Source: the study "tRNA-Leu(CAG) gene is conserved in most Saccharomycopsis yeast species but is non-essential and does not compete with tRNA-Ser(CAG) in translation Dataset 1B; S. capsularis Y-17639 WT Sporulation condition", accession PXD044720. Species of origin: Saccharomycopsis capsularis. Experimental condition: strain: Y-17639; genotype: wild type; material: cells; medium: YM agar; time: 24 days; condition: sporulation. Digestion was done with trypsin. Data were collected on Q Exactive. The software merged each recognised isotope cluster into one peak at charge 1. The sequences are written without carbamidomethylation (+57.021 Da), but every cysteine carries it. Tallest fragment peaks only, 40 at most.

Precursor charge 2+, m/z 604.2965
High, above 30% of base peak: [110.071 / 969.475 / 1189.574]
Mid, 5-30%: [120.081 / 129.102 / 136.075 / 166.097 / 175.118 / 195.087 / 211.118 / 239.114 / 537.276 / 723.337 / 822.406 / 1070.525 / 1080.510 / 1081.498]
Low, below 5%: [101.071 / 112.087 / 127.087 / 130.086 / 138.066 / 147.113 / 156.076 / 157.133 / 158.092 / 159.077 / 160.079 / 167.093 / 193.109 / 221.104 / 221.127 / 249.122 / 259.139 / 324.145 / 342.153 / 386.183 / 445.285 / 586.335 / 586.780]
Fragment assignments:
175.118  y1 +R
537.276  y4 +NFT
723.337  y6 +GE
822.406  y7 +V
969.475  y8 +F
1070.525  y9 +T
239.114  b2 +HT
386.183  b3 +F
158.092  y1-NH3
259.139  y2-NH3
221.104  b2-H2O
211.118  a2
221.127  int TF-CO
249.122  int TF
110.071  imm. H
112.087  imm. R-NH3
120.081  imm. F
Best candidate: HTFVGENFTR
Estimated confidence: 99%
Modifications: none; Chemical formula: C54H78N16O16; Share of listed intensity explained: 66%; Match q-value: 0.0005; Precursor neutral mass: 1206.578 Da